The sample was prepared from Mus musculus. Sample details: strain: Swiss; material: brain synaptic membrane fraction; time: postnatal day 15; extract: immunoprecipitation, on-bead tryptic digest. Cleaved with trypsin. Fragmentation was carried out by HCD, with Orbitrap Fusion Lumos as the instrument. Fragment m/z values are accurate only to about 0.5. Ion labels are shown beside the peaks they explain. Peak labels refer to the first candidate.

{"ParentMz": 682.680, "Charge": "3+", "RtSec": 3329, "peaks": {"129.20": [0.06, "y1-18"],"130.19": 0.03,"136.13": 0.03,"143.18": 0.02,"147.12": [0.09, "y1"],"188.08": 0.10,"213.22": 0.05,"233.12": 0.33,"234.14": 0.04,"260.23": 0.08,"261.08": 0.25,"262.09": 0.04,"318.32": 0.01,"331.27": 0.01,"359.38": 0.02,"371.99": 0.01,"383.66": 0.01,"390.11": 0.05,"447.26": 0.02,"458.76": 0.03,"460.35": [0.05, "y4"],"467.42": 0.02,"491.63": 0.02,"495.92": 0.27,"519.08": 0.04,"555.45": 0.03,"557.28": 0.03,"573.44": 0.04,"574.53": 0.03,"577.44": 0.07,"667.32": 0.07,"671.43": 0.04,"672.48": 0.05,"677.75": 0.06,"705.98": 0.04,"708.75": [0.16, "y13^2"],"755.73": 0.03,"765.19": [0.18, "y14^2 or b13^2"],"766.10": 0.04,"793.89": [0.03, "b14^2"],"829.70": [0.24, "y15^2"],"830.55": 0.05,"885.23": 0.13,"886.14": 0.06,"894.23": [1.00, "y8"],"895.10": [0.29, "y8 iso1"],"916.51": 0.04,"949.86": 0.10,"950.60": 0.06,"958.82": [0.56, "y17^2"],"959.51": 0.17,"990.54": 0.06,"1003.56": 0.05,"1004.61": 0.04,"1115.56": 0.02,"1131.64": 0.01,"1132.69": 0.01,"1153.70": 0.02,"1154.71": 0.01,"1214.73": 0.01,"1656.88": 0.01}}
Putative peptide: EEEEILALPKFTEGSPEK 55%; GSSTGSEGPAPGFPENLSLLK picked at isotope +1 20%; another sequence or form 25%
The fragments do not clearly separate these candidates.
Measured neutral mass: 2045.018 Da